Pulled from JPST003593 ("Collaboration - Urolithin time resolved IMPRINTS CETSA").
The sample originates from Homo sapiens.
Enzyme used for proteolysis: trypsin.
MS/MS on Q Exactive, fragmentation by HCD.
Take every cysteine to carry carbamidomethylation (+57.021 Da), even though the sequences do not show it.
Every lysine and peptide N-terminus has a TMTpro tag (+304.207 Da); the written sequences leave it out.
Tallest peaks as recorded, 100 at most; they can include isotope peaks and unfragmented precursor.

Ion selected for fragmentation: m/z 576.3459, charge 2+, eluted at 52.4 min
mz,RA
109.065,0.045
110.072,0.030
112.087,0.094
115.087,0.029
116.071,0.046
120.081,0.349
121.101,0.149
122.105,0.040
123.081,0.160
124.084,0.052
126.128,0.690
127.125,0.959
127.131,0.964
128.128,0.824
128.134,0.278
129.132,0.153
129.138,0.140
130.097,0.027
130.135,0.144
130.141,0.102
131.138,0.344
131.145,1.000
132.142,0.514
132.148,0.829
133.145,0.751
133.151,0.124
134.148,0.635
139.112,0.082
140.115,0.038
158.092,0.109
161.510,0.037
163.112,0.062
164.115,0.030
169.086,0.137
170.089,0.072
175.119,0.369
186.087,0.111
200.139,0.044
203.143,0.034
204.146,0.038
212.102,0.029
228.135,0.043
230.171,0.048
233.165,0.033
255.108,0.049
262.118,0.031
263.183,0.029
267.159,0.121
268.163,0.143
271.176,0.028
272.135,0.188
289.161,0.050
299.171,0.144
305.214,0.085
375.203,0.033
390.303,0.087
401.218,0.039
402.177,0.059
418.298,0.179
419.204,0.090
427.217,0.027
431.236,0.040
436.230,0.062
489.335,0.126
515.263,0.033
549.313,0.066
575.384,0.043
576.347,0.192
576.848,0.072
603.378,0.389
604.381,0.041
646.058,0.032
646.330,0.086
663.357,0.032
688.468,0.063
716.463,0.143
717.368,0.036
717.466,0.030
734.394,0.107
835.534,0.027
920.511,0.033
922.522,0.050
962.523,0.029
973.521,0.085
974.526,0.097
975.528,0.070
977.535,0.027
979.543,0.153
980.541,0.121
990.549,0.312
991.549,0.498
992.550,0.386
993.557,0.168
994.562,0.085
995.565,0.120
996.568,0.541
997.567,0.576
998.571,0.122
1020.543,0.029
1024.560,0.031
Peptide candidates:
  IANLFNR, probability 0.99
Chemical formula: C46[13C]7H87N13[15N]2O13; Mass error: -0.9 ppm; Intensity explained: 67%; Bonds covered: 6 of 6; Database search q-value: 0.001; Species: Homo sapiens; Neutral mass: 1150.677 Da; Termini: one end was not made by the enzyme; Residues whose order the peaks leave open: none
Fragment ions: 175.119: y1; 289.161: y2; 436.230: y3; 549.313: y4; 663.357: y5; 734.394: y6; 418.298: b1; 489.335: b2; 603.378: b3; 716.463: b4; 158.092: y1-17; 272.135: y2-17; 419.204: y3-17; 646.330: y5-17; 717.368: y6-17; 390.303: a1; 688.468: a4; 576.347: precursor(2+); 299.171: internal ANL; 375.203: internal NLF; 112.087: imm. R-17; 120.081: imm. F; 305.214: intact tag; 126.128: reporter ion; 127.125: reporter ion; 127.131: reporter ion; 128.128: reporter ion; 128.134: reporter ion; 129.132: reporter ion; 129.138: reporter ion; 130.135: reporter ion; 130.141: reporter ion; 131.138: reporter ion; 131.145: reporter ion; 132.142: reporter ion; 132.148: reporter ion; 133.145: reporter ion; 133.151: reporter ion; 134.148: reporter ion; 576.848: precursor(2+) iso1; 604.381: b3 iso1; 717.466: b4 iso1